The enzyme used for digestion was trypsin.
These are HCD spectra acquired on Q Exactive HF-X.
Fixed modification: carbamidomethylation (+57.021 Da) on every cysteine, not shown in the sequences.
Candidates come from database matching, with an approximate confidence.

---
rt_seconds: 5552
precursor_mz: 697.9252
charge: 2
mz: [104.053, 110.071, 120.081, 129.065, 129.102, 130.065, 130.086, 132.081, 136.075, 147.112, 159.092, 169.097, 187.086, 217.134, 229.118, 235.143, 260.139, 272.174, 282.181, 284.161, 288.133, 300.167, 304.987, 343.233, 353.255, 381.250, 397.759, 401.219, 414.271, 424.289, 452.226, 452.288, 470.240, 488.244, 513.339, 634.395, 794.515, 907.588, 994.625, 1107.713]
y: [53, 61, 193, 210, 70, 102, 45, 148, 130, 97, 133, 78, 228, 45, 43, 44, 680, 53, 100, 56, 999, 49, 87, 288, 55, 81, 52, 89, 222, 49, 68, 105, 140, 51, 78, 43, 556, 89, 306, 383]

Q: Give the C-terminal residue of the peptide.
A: K (lysine).

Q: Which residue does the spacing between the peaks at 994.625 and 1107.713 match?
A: gap=113.088; residue=leucine or isoleucine (L/I); residue mass=113.084

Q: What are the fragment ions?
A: 147.11 y1 +K | 343.23 y3 +PV | 414.27 y4 +A | 513.34 y5 +V | 794.52 y8 +PAL | 397.76 y8++ | 907.59 y9 +L | 994.63 y10 +S | 1107.71 y11 +L | 288.13 b2 +TW | 401.22 b3 +L | 488.24 b4 +S | 129.10 y1-H2O | 130.09 y1-NH3 | 470.24 b4-H2O | 260.14 a2 | 169.10 int. PA | 282.18 int. LPA | 381.25 int. PALV | 452.29 int. PALVA | 159.09 imm. W

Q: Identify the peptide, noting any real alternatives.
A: TWLSLPALVAPVK
Confidence in the match: near certain, 99%